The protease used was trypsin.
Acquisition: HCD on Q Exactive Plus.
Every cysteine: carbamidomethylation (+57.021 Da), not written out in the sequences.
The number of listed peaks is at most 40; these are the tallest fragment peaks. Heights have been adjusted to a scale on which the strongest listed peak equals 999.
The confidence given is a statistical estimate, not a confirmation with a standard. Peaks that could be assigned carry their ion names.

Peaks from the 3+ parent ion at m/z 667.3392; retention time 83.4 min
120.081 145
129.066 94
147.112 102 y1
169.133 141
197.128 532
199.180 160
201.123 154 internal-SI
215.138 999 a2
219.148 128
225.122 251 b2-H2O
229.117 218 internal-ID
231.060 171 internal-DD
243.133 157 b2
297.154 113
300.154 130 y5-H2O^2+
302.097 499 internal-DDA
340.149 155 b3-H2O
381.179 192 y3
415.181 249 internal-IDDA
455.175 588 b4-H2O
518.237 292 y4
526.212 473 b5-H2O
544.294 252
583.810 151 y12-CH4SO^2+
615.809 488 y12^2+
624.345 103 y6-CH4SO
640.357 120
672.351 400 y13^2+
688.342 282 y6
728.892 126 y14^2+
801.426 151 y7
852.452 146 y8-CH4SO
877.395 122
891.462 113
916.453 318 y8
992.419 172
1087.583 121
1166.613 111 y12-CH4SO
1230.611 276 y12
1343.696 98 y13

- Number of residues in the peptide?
  Residue count: 19.

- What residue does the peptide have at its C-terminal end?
  K (lysine).

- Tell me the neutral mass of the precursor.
  (m/z − 1.00728) × 3 = 1998.996 Da.

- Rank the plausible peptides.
  1) EIDDALLGGSIDIAVHSM(+15.99)K (firm)

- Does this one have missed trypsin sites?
  No missed sites.

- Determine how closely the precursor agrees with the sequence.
  The m/z should be 667.3383 in theory, so the error is +1.3 ppm.